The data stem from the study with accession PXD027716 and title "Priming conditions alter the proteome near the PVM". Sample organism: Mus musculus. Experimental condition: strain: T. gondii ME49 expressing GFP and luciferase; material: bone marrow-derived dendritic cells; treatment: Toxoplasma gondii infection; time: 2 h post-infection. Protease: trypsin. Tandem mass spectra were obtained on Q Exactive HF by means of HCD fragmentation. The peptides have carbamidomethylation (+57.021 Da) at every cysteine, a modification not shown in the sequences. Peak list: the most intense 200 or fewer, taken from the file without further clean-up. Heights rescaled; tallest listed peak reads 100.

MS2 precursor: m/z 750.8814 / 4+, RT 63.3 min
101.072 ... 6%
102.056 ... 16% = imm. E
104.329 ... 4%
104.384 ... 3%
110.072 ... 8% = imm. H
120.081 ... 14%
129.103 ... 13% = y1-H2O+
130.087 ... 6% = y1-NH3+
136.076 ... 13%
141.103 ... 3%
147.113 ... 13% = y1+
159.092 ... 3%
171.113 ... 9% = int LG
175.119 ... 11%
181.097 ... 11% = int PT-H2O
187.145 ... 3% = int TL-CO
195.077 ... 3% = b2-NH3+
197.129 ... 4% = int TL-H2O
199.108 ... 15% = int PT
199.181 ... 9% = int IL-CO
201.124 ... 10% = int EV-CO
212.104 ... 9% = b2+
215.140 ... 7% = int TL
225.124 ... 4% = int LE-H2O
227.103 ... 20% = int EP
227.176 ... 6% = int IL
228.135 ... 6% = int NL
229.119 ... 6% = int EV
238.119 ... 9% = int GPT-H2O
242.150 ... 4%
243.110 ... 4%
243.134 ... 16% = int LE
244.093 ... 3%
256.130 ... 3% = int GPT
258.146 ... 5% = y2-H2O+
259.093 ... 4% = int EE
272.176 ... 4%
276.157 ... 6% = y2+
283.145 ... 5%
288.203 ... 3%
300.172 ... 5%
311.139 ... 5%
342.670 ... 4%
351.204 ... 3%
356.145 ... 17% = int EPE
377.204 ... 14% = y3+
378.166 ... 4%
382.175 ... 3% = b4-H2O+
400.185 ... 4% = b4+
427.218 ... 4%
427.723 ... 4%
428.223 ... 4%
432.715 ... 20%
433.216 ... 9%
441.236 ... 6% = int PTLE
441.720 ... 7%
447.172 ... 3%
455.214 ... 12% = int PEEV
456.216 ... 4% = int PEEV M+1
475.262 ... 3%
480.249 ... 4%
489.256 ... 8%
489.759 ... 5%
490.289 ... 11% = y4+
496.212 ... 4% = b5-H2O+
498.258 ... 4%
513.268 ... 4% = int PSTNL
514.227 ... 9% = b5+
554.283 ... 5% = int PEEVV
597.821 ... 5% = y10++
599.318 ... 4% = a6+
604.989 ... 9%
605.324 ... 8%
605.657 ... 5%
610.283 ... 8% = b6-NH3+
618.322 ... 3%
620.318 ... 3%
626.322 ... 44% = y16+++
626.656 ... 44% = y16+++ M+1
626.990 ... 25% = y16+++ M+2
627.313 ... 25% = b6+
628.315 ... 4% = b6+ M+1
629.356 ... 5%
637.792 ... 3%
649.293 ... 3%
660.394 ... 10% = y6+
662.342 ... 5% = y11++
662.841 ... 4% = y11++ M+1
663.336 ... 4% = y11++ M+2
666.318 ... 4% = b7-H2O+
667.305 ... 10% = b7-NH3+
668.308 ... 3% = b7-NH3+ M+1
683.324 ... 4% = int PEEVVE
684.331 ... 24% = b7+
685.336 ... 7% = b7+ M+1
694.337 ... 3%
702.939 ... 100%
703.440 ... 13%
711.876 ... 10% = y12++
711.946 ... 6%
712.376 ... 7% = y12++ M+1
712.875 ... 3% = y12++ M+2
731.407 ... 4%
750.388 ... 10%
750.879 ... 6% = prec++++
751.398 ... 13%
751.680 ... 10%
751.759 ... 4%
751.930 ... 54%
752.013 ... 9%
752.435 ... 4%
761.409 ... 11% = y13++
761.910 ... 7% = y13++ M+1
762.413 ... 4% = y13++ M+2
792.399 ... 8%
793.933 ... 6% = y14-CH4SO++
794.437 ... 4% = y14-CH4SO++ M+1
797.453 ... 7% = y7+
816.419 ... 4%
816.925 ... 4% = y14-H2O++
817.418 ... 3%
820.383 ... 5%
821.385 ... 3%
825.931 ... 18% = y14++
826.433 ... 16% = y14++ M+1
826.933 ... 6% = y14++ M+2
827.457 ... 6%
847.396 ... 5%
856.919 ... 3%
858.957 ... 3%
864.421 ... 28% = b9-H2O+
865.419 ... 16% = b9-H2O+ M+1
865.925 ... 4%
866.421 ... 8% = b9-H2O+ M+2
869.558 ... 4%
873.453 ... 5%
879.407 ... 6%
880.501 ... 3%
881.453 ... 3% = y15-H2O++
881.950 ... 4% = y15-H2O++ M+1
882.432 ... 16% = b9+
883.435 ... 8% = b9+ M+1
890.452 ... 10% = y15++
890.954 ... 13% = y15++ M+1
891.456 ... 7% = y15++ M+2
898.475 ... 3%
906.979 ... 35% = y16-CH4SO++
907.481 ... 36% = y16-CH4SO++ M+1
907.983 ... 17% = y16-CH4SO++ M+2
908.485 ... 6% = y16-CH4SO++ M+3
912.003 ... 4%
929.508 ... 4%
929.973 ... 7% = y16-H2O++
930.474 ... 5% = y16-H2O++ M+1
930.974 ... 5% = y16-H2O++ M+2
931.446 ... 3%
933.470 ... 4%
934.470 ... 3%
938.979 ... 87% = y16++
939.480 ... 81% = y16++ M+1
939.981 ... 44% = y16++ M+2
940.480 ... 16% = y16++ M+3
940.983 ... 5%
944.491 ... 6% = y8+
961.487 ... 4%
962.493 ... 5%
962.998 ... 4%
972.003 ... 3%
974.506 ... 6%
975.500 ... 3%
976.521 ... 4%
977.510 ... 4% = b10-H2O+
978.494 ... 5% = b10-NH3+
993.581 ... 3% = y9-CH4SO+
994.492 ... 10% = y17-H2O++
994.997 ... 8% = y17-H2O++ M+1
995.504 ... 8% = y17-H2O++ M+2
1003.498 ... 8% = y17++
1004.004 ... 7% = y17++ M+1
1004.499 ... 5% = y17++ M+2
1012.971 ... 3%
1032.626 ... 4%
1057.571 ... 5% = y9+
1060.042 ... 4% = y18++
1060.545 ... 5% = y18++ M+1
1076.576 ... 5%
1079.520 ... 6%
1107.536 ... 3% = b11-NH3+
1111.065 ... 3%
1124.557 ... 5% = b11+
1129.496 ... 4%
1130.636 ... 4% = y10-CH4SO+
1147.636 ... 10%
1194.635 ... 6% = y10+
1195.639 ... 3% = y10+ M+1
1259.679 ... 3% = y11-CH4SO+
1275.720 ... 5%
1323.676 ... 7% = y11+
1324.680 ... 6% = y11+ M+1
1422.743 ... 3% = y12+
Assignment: NPSTNLGPTLEPEEVVEHLM[Oxidation]HGILTEK 99%
Modified residues: oxidation on M20 | Elemental formula: C130H210N34O45S | Error: +1.8 ppm | Matched intensity: 67% | Bonds covered: 22 of 26 | From protein: Estradiol 17-beta-dehydrogenase 11 (Hsd17b11, Q9EQ06) | Residues: 228-254 | Protein's organism: Mus musculus | Precursor neutral mass: 2999.496 Da